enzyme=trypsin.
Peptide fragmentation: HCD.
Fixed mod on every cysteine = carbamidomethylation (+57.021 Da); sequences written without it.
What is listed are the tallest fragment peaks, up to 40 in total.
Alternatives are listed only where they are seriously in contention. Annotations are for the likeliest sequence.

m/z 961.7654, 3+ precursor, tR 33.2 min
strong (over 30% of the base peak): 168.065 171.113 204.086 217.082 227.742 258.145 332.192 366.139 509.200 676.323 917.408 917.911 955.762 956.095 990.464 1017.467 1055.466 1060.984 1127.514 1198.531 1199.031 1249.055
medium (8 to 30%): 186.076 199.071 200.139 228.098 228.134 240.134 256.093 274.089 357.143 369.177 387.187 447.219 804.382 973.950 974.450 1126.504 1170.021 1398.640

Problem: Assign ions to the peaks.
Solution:
y_3	332.192
y_4	447.219
y_6	676.323
y_7	804.382
y_8	990.464
y_9	1127.514
y_16^2	917.408
y_17^2	973.950
y_18^2	1017.467
y_19^2	1060.984
y_20^2	1126.504
y_21^2	1170.021
y_22^2	1198.531
y_23^2	1249.055
b_2	171.113
b_3	258.145
b_4	387.187
b_3-18	240.134
b_4-18	369.177
precursor-18^3	955.762
precursor-17^3	956.095
internal SE-18	199.071
internal SE	217.082
y_16^2 M+1	917.911
y_17^2 M+1	974.450
y_22^2 M+1	1199.031

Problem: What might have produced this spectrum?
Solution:
1. LGSETGSMSSISSAGEQFHWQTQDGQK [99%]